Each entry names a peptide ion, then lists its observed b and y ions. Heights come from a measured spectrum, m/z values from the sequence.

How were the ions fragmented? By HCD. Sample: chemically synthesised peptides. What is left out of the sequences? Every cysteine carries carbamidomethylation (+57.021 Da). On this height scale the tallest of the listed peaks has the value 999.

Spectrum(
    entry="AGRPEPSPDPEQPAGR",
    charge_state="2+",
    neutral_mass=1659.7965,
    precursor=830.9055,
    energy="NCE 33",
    mass=[1376.644, 1261.581, 1150.549, 1133.522, 966.464, 907.427, 754.384, 575.778, 528.289, 511.262, 400.230, 285.167, 175.119],
    y=[89, 44, 111, 67, 22, 843, 999, 22, 89, 133, 44, 133, 22],
    annotation=["y13", "b12", "y11", "b11", "y9", "b9", "y7", "y11^2", "y5", "b5", "y4", "b3", "y1"]
)

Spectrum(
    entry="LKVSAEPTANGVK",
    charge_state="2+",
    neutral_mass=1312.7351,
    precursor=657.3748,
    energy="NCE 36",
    mass=[1072.563, 1068.568, 973.495, 886.463, 815.426, 686.383, 628.366, 600.833, 589.330, 488.283, 428.287, 417.246, 341.255, 303.203, 246.181, 242.186, 147.113],
    y=[689, 30, 809, 200, 180, 999, 20, 150, 70, 150, 20, 220, 380, 110, 20, 549, 140],
    annotation=["y11", "b11", "y10", "y9", "y8", "y7", "b6", "y12^2", "y6", "y5", "b4", "y4", "b3", "y3", "y2", "b2", "y1"]
)

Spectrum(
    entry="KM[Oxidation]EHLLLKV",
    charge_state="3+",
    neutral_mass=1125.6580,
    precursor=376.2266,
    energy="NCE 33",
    mass=[881.491, 768.407, 655.323, 585.433, 542.239, 472.349, 441.249, 405.180, 384.707, 361.750, 359.265, 328.165, 271.623, 246.181, 118.086],
    y=[38, 154, 423, 115, 961, 269, 38, 38, 115, 77, 346, 231, 192, 999, 576],
    annotation=["b7", "b6", "b5", "y5", "b4", "y4", "b7^2", "b3", "b6^2", "y6^2", "y3", "b5^2", "b4^2", "y2", "y1"]
)

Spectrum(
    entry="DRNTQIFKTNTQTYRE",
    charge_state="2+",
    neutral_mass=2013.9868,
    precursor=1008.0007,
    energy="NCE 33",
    mass=[1743.866, 1629.823, 1528.775, 1447.729, 1400.717, 1287.633, 1218.623, 1140.564, 1104.580, 1012.469, 1003.532, 950.487, 934.474, 911.422, 875.437, 872.437, 797.379, 728.369, 696.331, 615.284, 568.273, 487.226, 467.225, 386.178, 304.162, 272.135],
    y=[25, 25, 25, 12, 50, 125, 25, 75, 25, 112, 62, 999, 200, 62, 50, 25, 37, 75, 25, 37, 25, 25, 37, 25, 25, 62],
    annotation=["y14", "y13", "y12", "b12", "y11", "y10", "b10", "y9", "b9", "y8", "b8", "y15^2", "b15^2", "y7", "b7", "y14^2", "y6", "b6", "y5", "b5", "y4", "b4", "y3", "b3", "y2", "b2"]
)

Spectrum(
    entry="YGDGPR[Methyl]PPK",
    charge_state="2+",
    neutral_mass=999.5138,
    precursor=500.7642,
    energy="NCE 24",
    mass=[837.458, 780.436, 665.409, 660.310, 608.388, 427.711, 419.233, 393.140, 390.722, 379.185, 341.218, 336.119, 333.208, 221.092],
    y=[490, 450, 799, 390, 390, 140, 390, 130, 370, 70, 350, 529, 999, 350],
    annotation=["y8", "y7", "y6", "b6", "y5", "b8^2", "y8^2", "b4", "y7^2", "b7^2", "y3", "b3", "y6^2", "b2"]
)

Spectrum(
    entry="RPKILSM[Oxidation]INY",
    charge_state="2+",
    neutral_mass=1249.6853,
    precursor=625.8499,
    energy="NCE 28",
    mass=[1094.591, 1069.619, 997.539, 955.576, 842.492, 756.360, 695.456, 643.276, 608.424, 556.244, 535.313, 495.340, 478.292, 421.749, 409.208, 382.256, 296.124, 254.161, 182.081],
    y=[20, 80, 40, 549, 370, 20, 120, 30, 310, 20, 999, 200, 380, 340, 90, 60, 529, 200, 170],
    annotation=["y9", "b9", "y8", "b8", "b7", "y6", "b6", "y5", "b5", "y4", "b9^2", "b4", "b8^2", "b7^2", "y3", "b3", "y2", "b2", "y1"]
)

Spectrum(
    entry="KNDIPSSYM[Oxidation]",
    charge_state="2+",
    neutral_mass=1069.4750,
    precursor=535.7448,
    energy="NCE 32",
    mass=[905.436, 742.373, 713.317, 655.341, 600.233, 568.309, 503.181, 471.256, 416.149, 358.172, 329.117, 243.145, 166.053],
    y=[170, 170, 10, 50, 809, 30, 60, 360, 100, 150, 370, 80, 999],
    annotation=["b8", "b7", "y6", "b6", "y5", "b5", "y4", "b4", "y3", "b3", "y2", "b2", "y1"]
)

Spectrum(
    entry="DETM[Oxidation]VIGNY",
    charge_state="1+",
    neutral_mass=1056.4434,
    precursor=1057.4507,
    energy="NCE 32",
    mass=[705.312, 592.228, 493.160, 466.230, 353.146, 346.124, 296.124, 245.077, 182.081],
    y=[63, 526, 999, 53, 32, 294, 74, 74, 11],
    annotation=["b6", "b5", "b4", "y4", "y3", "b3", "y2", "b2", "y1"]
)

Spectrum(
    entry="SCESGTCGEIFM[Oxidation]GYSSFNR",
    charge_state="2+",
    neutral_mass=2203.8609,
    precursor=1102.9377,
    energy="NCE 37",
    mass=[1423.631, 1237.567, 1124.483, 977.415, 830.379, 773.358, 610.294, 523.262, 436.230, 377.113, 289.162, 248.070, 175.119],
    y=[81, 81, 283, 108, 999, 108, 580, 351, 108, 364, 203, 756, 432],
    annotation=["y12", "y10", "y9", "y8", "y7", "y6", "y5", "y4", "y3", "b3", "y2", "b2", "y1"]
)

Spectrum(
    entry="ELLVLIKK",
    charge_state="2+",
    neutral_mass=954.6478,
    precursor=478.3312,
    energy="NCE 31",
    mass=[826.612, 713.528, 600.444, 501.376, 455.286, 413.810, 388.292, 357.268, 356.218, 300.726, 275.208, 243.134, 147.113],
    y=[70, 839, 989, 999, 90, 60, 370, 130, 160, 70, 619, 490, 200],
    annotation=["y7", "y6", "y5", "y4", "b4", "y7^2", "y3", "y6^2", "b3", "y5^2", "y2", "b2", "y1"]
)

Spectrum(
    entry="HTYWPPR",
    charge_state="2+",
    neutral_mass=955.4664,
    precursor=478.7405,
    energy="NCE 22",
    mass=[819.415, 718.367, 685.309, 588.257, 555.304, 402.177, 369.224, 272.172, 239.114, 175.119],
    y=[719, 999, 10, 120, 300, 70, 290, 40, 639, 40],
    annotation=["y6", "y5", "b5", "b4", "y4", "b3", "y3", "y2", "b2", "y1"]
)

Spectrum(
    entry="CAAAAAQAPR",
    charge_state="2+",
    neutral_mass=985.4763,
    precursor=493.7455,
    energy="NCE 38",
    mass=[826.453, 755.416, 684.379, 613.342, 542.305, 471.267, 374.149, 343.209, 303.112, 272.172, 232.075, 175.119],
    y=[170, 999, 679, 599, 350, 170, 60, 100, 709, 150, 529, 90],
    annotation=["y9", "y8", "y7", "y6", "y5", "y4", "b4", "y3", "b3", "y2", "b2", "y1"]
)

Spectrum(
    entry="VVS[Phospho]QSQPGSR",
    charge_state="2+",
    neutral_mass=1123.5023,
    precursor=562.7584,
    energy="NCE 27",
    mass=[926.373, 759.374, 709.292, 631.316, 544.284, 513.224, 494.201, 416.225, 366.142, 319.172, 199.144, 175.119],
    y=[629, 130, 80, 330, 200, 80, 20, 999, 70, 40, 300, 40],
    annotation=["y8", "y7", "b6", "y6", "y5", "y9^2", "b4", "y4", "b3", "y3", "b2", "y1"]
)